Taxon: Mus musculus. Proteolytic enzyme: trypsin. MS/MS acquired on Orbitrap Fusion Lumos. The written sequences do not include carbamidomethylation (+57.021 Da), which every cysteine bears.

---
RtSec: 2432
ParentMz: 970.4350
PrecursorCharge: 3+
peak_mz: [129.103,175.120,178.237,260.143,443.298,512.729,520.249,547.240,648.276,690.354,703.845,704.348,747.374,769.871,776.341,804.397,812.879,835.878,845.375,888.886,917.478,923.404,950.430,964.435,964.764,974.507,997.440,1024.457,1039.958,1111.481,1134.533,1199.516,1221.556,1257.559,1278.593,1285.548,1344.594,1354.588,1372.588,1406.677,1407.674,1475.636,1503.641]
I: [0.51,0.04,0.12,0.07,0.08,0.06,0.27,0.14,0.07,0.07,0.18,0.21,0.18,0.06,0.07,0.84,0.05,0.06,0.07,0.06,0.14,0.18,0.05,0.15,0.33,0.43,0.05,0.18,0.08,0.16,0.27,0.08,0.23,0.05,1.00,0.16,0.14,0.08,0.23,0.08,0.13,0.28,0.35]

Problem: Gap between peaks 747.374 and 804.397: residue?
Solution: The residue mass of glycine (G) is 57.021, which matches the gap of 57.023.

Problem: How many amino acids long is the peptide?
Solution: It has 29 residues.

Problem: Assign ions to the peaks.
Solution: y1 = 175.120 | y6 = 520.249 | y8 = 690.354 | y9 = 747.374 | y10 = 804.397 | y11 = 917.478 | y12 = 974.507 | y13 = 1134.533 | y14 = 1221.556 | y15 = 1278.593 | y16 = 1406.677 | y16++ = 703.845 | y18++ = 812.879 | b5 = 648.276 | b6 = 776.341 | b7 = 923.404 | b8 = 1024.457 | b8++ = 512.729 | b9 = 1111.481 | b11 = 1285.548 | b12 = 1372.588 | b13 = 1503.641 | b9-H2O++ = 547.240 | b12-H2O = 1354.588 | b15-H2O++ = 835.878 | a11 = 1257.559 | a12 = 1344.594 | a13 = 1475.636 | p-H2O+++ = 964.435 | p-NH3+++ = 964.764 | int MK = 260.143 | y16++ iso1 = 704.348 | y16 iso1 = 1407.674

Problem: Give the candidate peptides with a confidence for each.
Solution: (ac)-TTCSRQFTSSSSMKGSCGIGGGIGGGSSR (secure)

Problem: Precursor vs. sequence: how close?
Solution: The error is -1.0 ppm relative to the theoretical m/z of 970.4360.